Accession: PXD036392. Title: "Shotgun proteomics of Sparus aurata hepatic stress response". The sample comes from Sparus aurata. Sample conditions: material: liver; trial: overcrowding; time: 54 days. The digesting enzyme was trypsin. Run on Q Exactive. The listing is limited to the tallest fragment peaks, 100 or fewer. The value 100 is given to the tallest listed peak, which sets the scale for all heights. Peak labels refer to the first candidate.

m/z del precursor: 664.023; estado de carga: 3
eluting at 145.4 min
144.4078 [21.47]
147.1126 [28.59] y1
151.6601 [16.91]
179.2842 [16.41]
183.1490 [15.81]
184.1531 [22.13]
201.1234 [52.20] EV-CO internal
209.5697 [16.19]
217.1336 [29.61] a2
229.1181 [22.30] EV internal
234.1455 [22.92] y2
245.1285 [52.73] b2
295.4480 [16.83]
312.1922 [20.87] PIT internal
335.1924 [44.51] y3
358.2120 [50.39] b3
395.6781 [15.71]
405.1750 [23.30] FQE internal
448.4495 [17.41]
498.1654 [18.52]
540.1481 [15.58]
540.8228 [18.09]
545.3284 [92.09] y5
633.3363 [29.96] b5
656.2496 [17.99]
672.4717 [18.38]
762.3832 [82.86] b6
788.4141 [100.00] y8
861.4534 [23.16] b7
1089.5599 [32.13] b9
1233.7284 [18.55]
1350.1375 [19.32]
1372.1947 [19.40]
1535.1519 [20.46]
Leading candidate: PFIFQEVIDLGGEPITSK [secure]
Modifications: none
Neutral mass: 1989.047 Da
Residues whose order the peaks leave open: P1-F2, F4-Q5, I8-D9, G11-E13, P14-I15